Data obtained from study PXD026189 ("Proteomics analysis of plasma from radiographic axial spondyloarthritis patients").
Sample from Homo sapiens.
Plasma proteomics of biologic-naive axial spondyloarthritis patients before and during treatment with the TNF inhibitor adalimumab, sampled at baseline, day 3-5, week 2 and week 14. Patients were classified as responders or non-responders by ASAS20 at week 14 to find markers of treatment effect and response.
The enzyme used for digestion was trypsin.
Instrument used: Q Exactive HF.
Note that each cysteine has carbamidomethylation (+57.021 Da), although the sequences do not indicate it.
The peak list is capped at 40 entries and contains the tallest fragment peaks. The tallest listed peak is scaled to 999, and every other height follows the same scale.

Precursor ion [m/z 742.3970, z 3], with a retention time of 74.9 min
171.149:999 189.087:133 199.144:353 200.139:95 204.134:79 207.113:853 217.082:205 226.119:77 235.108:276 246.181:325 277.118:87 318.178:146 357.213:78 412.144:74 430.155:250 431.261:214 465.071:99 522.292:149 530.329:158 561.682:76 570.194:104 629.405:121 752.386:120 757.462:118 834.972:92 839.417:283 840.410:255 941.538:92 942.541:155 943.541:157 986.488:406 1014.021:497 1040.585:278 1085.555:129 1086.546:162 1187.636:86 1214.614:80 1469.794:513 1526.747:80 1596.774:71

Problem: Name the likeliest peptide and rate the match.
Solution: VVGGEDAKPGQFPWQVVLNGK, probability 0.99

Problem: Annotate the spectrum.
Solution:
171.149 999 a_2
189.087 133 n/a
199.144 353 b_2
200.139 95 int. AK
204.134 79 y_2
207.113 853 n/a
217.082 205 n/a
226.119 77 n/a
235.108 276 n/a
246.181 325 n/a
277.118 87 n/a
318.178 146 y_3
357.213 78 n/a
412.144 74 n/a
430.155 250 n/a
431.261 214 y_4
465.071 99 n/a
522.292 149 n/a
530.329 158 y_5
561.682 76 n/a
570.194 104 n/a
629.405 121 y_6
752.386 120 n/a
757.462 118 y_7
834.972 92 y_15^2
839.417 283 b_16-18^2
840.410 255 n/a
941.538 92 n/a
942.541 155 n/a
943.541 157 y_8
986.488 406 n/a
1014.021 497 y_19^2
1040.585 278 y_9
1085.555 129 n/a
1086.546 162 n/a
1187.636 86 y_10
1214.614 80 n/a
1469.794 513 y_13
1526.747 80 n/a
1596.774 71 b_15

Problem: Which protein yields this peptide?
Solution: Coagulation factor IX (F9, P00740), residues 227 to 247.

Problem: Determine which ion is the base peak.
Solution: m/z 171.149 is a_2: the first 2 residues (VV), charge 1+, minus CO.

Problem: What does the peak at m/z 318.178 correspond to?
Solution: The ion y_3 gives the peak at m/z 318.178; it corresponds to the last 3 residues (NGK), charge 1+.